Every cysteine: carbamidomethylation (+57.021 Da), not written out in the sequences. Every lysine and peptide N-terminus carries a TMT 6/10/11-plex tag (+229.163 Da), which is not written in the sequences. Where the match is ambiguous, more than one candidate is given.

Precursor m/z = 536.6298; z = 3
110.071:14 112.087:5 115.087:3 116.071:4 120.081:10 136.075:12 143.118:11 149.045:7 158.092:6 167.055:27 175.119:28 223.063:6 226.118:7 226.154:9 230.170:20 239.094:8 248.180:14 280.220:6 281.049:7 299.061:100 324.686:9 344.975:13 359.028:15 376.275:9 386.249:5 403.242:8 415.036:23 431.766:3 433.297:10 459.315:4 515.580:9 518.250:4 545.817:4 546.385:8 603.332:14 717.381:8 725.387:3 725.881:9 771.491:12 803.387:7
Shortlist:
* KW[+31.9898]GIDDLDR (prob. 90%)
Formula: C65[13C]8H116N16[15N]2O22 | Explained intensity: 21% | Bonds covered: 5 of 8 | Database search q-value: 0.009 | Protein match: Fructose-1,6-bisphosphatase (glpX, A0A3T1CEP4) | Position in protein: 256-264
Labelled peaks: 175.119 [y1] | 518.250 [y4] | 803.387 [y7] | 431.766 [b3++] | 545.817 [b5++] | 603.332 [b6++] | 717.381 [b8++] | 158.092 [y1-NH3] | 112.087 [Imm-R-NH3] | 230.170 [tag ion]

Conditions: In terms of species, the sample is from Qipengyuania flava. Sample conditions: strain: 21-3; genome: CP032228; material: cells; genotype: wild type; medium: 2216E marine broth in artificial seawater. Proteins were digested with trypsin. Acquired on Q Exactive Plus with HCD.